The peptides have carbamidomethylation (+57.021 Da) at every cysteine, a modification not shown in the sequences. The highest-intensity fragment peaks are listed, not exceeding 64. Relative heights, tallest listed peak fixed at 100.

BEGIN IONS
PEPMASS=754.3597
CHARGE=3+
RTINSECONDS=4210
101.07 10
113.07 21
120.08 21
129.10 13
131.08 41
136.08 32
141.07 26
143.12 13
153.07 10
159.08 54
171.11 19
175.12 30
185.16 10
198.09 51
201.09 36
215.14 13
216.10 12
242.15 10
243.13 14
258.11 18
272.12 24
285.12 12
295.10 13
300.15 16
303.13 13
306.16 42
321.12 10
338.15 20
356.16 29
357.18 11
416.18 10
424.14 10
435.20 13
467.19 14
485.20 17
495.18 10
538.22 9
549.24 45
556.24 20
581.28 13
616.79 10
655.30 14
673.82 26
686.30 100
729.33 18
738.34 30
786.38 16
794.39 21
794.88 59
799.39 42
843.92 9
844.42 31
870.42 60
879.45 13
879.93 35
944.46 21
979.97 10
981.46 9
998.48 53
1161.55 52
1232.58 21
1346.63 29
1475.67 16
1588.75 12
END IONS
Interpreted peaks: 686.30 -> y(5) | 870.42 -> y(7) | 794.88 -> y(13) 2+ | 159.08 -> b(2) | 998.48 -> y(8) | 1161.55 -> y(9) | 198.09 -> b(3)-H2O | 549.24 -> y(4) | 306.16 -> y(2) | 799.39 -> y(6) | 131.08 -> a(2) | 201.09 -> internal-AE | 879.93 -> y(15) 2+ | 136.08 -> imm(Y) | 844.42 -> y(14) 2+ | 175.12 -> y(1) | 738.34 -> y(12) 2+ | 1346.63 -> y(11) | 356.16 -> b(5)-H2O | 141.07 -> b(2)-H2O | 673.82 -> y(11) 2+ | 272.12 -> internal-AEA | 1232.58 -> y(10) | 944.46 -> y(16) 2+ | 556.24 -> b(7)-H2O | 171.11 -> internal-AV | 729.33 -> y(12)-H2O 2+ | 485.20 -> b(6)-H2O | 300.15 -> internal-EAV | 1475.67 -> y(12) | 243.13 -> internal-LQ[Deamidated] | 655.30 -> b(8)-H2O | 581.28 -> y(9) 2+ | 215.14 -> internal-LQ[Deamidated]-CO | 435.20 -> y(3) | 303.13 -> b(4) | 143.12 -> internal-AV-CO | 216.10 -> b(3) | 285.12 -> b(4)-H2O | 1588.75 -> y(13) | 357.18 -> internal-LQ[Deamidated]N | 979.97 -> y(17) 2+ | 101.07 -> imm(Q) | 616.79 -> y(10) 2+ | 981.46 -> y(8)-NH3
Likeliest peptide: GTGSAEAVLQ[Deamidated]NAYQAIHNEMR, confident, 99%
Modified residues: deamidation on Q10 | Chemical formula: C94H149N29O34S | Error: +1.3 ppm | Intensity explained: 83% | Bond coverage: 19 of 20 | Source protein: A-kinase anchor protein 3 (AKAP3, O75969) | Location: 722-742 | Organism: Homo sapiens | Measured neutral mass: 2260.057 Da

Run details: The specimen is from Homo sapiens. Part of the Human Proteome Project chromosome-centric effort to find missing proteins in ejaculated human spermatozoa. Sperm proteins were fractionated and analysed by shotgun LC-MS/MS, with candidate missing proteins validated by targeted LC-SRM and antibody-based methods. Experimental condition: material: ejaculated spermatozoa. Proteins were proteolysed with trypsin. Fragmentation was carried out by HCD.